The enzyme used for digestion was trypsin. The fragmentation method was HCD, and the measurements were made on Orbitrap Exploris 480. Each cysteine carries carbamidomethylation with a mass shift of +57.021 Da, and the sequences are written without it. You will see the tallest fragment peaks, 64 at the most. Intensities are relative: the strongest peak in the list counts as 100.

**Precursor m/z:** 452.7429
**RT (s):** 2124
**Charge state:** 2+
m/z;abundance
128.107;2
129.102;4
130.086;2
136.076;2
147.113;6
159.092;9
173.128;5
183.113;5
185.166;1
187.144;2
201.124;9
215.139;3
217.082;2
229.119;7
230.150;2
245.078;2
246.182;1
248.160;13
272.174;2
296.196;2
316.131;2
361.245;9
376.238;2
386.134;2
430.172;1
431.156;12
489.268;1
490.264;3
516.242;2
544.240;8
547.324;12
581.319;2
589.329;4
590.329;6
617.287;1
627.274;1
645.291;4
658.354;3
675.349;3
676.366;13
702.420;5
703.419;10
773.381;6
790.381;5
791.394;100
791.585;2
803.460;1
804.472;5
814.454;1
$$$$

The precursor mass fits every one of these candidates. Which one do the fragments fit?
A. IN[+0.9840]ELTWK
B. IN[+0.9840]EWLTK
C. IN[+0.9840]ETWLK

B, IN[+0.9840]EWLTK.

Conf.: 99%
Fragment matches: 129.102 (y1-H2O), 130.086 (y1-NH3), 147.113 (y1), 159.092 (imm W), 187.144 (int. LT-CO), 201.124 (a2), 215.139 (int. LT), 217.082 (int. N[+0.9840]E-CO), 229.119 (b2), 230.150 (y2-H2O), 245.078 (int. N[+0.9840]E), 248.160 (y2), 316.131 (int. EW), 361.245 (y3), 431.156 (int. N[+0.9840]EW), 516.242 (a4), 544.240 (b4), 547.324 (y4), 658.354 (y5-H2O), 676.366 (y5), 773.381 (y6-H2O), 791.394 (y6)